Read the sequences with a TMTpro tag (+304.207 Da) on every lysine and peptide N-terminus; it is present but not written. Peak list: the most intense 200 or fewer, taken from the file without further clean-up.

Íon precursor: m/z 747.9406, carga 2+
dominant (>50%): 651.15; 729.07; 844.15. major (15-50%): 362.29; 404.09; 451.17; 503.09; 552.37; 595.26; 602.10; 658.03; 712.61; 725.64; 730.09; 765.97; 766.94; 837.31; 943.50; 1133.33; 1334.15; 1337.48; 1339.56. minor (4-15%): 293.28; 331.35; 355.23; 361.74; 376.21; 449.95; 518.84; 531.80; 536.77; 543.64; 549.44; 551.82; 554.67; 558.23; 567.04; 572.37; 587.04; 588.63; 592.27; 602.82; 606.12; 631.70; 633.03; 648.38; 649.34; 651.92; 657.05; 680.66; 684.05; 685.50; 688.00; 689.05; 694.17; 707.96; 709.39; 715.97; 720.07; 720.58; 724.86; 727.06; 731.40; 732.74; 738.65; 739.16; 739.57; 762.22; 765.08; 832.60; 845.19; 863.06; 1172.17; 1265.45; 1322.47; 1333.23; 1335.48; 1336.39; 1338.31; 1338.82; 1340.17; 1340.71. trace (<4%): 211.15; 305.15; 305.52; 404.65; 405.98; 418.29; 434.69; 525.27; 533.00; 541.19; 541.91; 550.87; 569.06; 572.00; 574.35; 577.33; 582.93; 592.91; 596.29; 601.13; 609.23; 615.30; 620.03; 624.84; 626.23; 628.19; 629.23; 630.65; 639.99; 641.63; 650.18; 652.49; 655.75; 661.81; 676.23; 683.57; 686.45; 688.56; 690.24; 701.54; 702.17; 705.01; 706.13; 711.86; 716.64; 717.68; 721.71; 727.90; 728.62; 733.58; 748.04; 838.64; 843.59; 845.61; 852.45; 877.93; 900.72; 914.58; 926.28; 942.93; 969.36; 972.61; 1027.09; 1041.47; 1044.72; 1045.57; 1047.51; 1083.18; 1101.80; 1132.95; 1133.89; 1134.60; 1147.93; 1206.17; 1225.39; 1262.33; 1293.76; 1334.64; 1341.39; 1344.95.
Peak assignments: 451.17 = y1+ +K, 552.37 = y2+ +T, 651.15 = y3+ +V, 765.97 = y4+ +N[+0.9840], 837.31 = y5+ +A, 1133.33 = y8+ +PQA, 567.04 = y8++, 587.04 = b3+ +GPQ, 658.03 = b4+ +A, 729.07 = b5+ +A, 844.15 = b6+ +N[+0.9840], 943.50 = b7+ +V, 569.06 = b3-H2O+, 926.28 = b7-NH3+, 738.65 = precursor-H2O++, 730.09 = b5+ iso1, 766.94 = y4+ iso1, 845.19 = b6+ iso1
Sequence: GPQAAN[+0.9840]VTK
Est. probability: 0.99
PTMs: deamidation on N6 | Precursor error: -2.2 ppm | Matched intensity: 38% | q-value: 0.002 | Order not shown by the fragments: P2-Q3

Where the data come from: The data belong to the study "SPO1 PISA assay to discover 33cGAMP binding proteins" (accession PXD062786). Organism of origin: Bacillus phage SPO1. Recorded for this sample: material: phage-infected cell lysate; extract: soluble protein after heat treatment (PISA); multiplexed conditions: buffer control, 3′3′-cGAMP 200 µM, 3′3′-cGG 200 µM; heat gradient 48–58 °C. Digestion of the proteins employed trypsin. The fragmentation method was CID, and the measurements were made on Orbitrap Eclipse. Low-resolution MS/MS; allow 0.5 m/z on fragment masses.